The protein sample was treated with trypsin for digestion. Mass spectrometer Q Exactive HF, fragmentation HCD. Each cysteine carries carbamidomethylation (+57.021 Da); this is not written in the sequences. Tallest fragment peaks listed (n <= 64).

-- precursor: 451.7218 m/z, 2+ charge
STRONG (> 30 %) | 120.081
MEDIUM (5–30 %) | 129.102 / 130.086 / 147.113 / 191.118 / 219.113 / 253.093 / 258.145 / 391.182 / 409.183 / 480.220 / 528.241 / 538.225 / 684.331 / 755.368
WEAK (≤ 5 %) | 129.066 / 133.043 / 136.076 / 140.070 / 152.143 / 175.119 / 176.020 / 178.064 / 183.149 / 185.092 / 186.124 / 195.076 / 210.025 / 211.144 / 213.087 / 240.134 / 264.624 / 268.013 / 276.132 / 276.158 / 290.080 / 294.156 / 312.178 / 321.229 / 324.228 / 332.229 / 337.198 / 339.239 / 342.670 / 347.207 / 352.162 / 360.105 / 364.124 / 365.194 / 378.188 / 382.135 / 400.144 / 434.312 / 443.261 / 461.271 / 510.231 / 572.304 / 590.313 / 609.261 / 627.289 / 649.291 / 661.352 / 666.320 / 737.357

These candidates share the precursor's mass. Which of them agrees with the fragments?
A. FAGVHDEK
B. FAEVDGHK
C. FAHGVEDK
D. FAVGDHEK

A

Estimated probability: 0.99
Labelled peaks:
ion	m/z
imm. F	120.081
int AG	129.066
y1-H2O	129.102
y1-NH3	130.086
y1	147.113
a2	191.118
b2	219.113
int HD	253.093
y2-H2O	258.145
y4²⁺	264.624
b3	276.132
y2	276.158
int GVH	294.156
y6²⁺	342.670
int VHD	352.162
int HDE-H2O	364.124
int AGVH	365.194
y7²⁺	378.188
int HDE	382.135
y3	391.182
int GVHD	409.183
y4-H2O	510.231
y4	528.241
b6	627.289
y6-H2O	666.320
y6	684.331
y7-H2O	737.357
y7	755.368